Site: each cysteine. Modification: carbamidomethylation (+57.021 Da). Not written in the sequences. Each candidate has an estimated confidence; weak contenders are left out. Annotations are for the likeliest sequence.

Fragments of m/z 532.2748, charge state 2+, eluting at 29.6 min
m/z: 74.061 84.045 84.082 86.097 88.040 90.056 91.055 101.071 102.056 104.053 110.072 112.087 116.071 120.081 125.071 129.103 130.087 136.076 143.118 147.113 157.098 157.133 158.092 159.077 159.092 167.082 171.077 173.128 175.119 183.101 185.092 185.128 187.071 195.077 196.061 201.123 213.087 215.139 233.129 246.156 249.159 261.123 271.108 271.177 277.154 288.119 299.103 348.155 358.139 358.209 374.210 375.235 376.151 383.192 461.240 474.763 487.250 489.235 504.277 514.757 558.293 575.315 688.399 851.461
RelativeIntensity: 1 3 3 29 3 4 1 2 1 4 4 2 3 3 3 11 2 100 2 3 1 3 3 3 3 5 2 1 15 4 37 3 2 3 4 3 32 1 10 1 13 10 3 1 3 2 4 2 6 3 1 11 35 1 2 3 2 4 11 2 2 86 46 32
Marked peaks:
* 175.119 = y1
* 375.235 = y3
* 504.277 = y4
* 575.315 = y5
* 688.399 = y6
* 851.461 = y7
* 474.763 = y8(2+)
* 213.087 = b2
* 376.151 = b3
* 489.235 = b4
* 158.092 = y1-NH3
* 271.177 = y2-NH3
* 358.209 = y3-NH3
* 487.250 = y4-NH3
* 558.293 = y5-NH3
* 195.077 = b2-H2O
* 358.139 = b3-H2O
* 88.040 = a1
* 185.092 = a2
* 348.155 = a3
* 461.240 = a4
* 157.133 = internal-IA-CO
* 173.128 = internal-SL-CO
* 185.128 = internal-IA
* 201.123 = internal-SL
* 233.129 = internal-PY-CO
* 249.159 = internal-YI-CO
* 261.123 = internal-PY
* 277.154 = internal-YI
* 288.119 = internal-AES
* 374.210 = internal-PYI
* 84.045 = imm E-H2O
* 86.097 = imm L/I
* 102.056 = imm E
* 112.087 = imm R-NH3
* 136.076 = imm Y
Peptide call: DPYIAESLR
Conf.: 99%
Molecular formula: C47H74N12O16; Matched intensity: 86%; Bonds covered: 7 of 8; Organism: Myxococcus xanthus

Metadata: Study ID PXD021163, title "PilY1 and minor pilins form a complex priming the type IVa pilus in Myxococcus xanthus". Sampled organism(s): Myxococcus xanthus DK 1622. Recorded for this sample: strain: DK1622 derivative. Protease: trypsin. Instrument | Q Exactive.